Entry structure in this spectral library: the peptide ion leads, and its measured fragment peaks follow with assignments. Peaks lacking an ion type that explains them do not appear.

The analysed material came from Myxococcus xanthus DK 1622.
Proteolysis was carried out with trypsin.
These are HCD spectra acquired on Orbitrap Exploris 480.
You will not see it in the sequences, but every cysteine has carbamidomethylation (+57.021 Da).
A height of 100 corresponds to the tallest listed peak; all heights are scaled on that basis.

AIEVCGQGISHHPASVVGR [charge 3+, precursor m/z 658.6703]
299.172(11) [internal-QGI]; 314.171(44) [b3]; 338.182(10) [internal-ISH]; 343.204(6) [y7^2+]; 413.239(6) [b4]; 523.782(11) [y10^2+];
554.286(10) [y16^3+]; 588.345(5) [y6]; 597.297(17) [y17^3+]; 608.832(20) [y12^2+]; 664.351(5) [y13-NH3^2+]; 672.861(4) [y13^2+];
685.400(45) [y7]; 701.370(50) [y14^2+]; 772.873(12) [b15^2+]; 781.387(100) [y15^2+]; 830.921(55) [y16^2+]; 886.437(16) [y17-H2O^2+];
895.443(70) [y17^2+]; 959.514(7) [y9]; 1046.556(13) [y10]
Assignment confidence: secure

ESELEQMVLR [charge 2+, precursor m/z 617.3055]
288.203(18) [y2]; 328.114(18) [b3-H2O]; 346.122(7) [b3]; 353.182(7) [internal-LEQ-H2O]; 371.193(9) [internal-LEQ]; 387.272(11) [y3];
441.200(6) [b4-H2O]; 518.311(21) [y4]; 570.242(18) [b5-H2O]; 608.792(100) [prec-NH3^2+]; 646.373(38) [y5]; 758.393(5) [y6-NH3];
775.413(45) [y6]; 888.496(24) [y7]; 1017.542(10) [y8]
Assignment confidence: probable

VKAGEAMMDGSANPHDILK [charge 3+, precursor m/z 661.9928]
258.109(23) [internal-AGE]; 260.197(19) [y2]; 329.144(15) [internal-AGEA]; 361.713(41) [y6^2+]; 373.277(13) [y3]; 488.308(16) [y4];
625.364(17) [y5]; 628.971(29) [y18^3+]; 656.314(25) [prec-NH3^3+]; 656.648(34) [prec-NH3^3+ isotope]; 687.350(20) [b7]; 722.422(100) [y6];
806.350(25) [b16^2+]; 836.455(32) [y7]; 843.384(18) [y16^2+]; 870.405(17) [y17-NH3^2+]; 878.904(46) [y17^2+]; 907.513(17) [y8];
1051.546(32) [y10]; 1148.511(12) [b12]; 1166.586(47) [y11]; 1297.631(28) [y12]
Assignment confidence: secure

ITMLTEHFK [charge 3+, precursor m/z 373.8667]
294.181(14) [y2]; 368.157(12) [internal-TEH]; 387.711(14) [y6^2+]; 431.239(18) [y3]; 444.723(4) [y7-NH3^2+]; 453.233(16) [y7^2+];
481.243(7) [internal-LTEH]; 494.751(4) [y8-H2O^2+]; 503.753(11) [y8^2+]; 515.225(6) [internal-TEHF]; 542.274(3) [y4-H2O]; 560.284(14) [y4];
643.324(5) [y5-H2O]; 661.330(69) [y5]; 756.405(10) [y6-H2O]; 774.414(100) [y6]; 905.449(7) [y7]
Assignment confidence: secure

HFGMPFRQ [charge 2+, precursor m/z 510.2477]
257.140(62) [a2]; 285.134(58) [b2]; 342.155(7) [b3]; 437.215(6) [b7^2+]; 473.196(8) [b4]; 501.239(8) [prec-H2O^2+];
530.275(13) [y4-NH3]; 547.299(28) [y4]; 735.361(100) [y6]; 882.429(74) [y7]
Assignment confidence: secure